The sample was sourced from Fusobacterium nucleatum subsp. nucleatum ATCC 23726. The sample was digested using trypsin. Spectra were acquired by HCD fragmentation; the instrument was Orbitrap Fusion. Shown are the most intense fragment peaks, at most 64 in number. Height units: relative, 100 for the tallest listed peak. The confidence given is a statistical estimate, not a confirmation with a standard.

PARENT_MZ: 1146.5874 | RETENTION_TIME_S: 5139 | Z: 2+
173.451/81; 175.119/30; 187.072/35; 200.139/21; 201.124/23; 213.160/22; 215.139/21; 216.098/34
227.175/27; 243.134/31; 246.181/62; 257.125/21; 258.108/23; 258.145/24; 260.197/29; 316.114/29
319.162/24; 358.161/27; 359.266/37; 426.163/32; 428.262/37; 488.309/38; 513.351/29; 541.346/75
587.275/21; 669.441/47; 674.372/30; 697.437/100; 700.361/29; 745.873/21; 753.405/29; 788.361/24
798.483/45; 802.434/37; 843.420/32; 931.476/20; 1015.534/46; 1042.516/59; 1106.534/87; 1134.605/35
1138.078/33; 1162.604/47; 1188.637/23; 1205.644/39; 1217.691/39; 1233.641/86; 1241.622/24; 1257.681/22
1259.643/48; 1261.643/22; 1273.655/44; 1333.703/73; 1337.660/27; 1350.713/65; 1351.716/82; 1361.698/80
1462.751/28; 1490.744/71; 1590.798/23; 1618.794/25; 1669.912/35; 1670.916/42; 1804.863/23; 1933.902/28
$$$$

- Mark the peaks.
  187.072,int GE
201.124,int VT
213.160,int LV
215.139,int TI
227.175,int II
243.134,int EL
246.181,y2
258.108,int QE
258.145,int GVT
316.114,int GEE
359.266,y3
428.262,b4
488.309,y4
513.351,a5
541.346,b5
669.441,a7
674.372,y6
697.437,b7
745.873,b14^2
798.483,b8
802.434,y7
931.476,y8
1015.534,b10
1134.605,a11
1138.078,precursor-17^2
1162.604,b11
1205.644,a12
1233.641,b12
1333.703,a13
1361.698,b13
1462.751,a14
1490.744,b14
1590.798,a15
1618.794,b15
1804.863,b17
1933.902,b18

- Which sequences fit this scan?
  RGTIIGVTGC(+57.02)FAQEQGEELVK (0.99)

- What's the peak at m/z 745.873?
  The peak at m/z 745.873 comes from b14^2, that is, the first 14 residues (RGTIIGVTGCFAQE), charge 2+.

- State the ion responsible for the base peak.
  The ion at m/z 697.437 is b7, corresponding to the first 7 residues (RGTIIGV), charge 1+.

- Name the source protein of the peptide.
  tRNA-2-methylthio-N(6)-dimethylallyladenosine synthase (miaB, Q8RG43), residues 71 to 91.

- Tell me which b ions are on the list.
  b4, b5, b7, b8, b10, b11, b12, b13, b14, b15, b17 and b18.